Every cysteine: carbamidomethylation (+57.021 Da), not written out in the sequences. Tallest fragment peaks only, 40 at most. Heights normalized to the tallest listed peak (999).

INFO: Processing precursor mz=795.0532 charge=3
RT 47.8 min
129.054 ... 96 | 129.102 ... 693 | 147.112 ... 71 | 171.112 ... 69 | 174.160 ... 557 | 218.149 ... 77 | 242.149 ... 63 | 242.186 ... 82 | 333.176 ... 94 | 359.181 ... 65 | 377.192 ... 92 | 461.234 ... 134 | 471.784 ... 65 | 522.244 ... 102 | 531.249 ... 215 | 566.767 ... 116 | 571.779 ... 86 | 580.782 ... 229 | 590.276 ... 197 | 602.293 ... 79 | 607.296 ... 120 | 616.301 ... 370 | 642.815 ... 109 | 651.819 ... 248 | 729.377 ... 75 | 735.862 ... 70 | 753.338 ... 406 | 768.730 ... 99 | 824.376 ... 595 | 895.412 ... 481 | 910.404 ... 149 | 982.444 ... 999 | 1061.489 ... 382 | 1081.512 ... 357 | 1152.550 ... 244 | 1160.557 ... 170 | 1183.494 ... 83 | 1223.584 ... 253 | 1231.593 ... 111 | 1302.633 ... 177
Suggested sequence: KPTATTETCAVAAVSAAYEQDAK 99%
Molecular formula: C100H163N27O38S
Theoretical neutral mass: 2382.1373 Da
Precursor error: +0.2 ppm
Residues the ladder does not order: K1-E7, T8-A10
Peak identities: y1+ 147.112; y2+ 218.149; y3+ 333.176; y4+ 461.234; y5+ 590.276; y6+ 753.338; y7+ 824.376; y8+ 895.412; y9+ 982.444; y10+ 1081.512; y11+ 1152.550; y12+ 1223.584; b7+ 729.377; b10+ 1061.489; b10++ 531.249; b11+ 1160.557; b11++ 580.782; b12+ 1231.593; b12++ 616.301; b13+ 1302.633; b13++ 651.819; y1-H2O+ 129.102; b10-H2O++ 522.244; b11-H2O++ 571.779; b12-H2O++ 607.296; b13-H2O++ 642.815; b15-H2O++ 735.862; int. AV 171.112; int. AVA 242.149

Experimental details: Source organism: Candida albicans. Experimental condition: strain: SC5314; material: biofilm-derived extracellular vesicles; medium: RPMI 1640 with HEPES; time: 48 h biofilm growth. Protease: trypsin. Acquisition instrument: Q Exactive HF.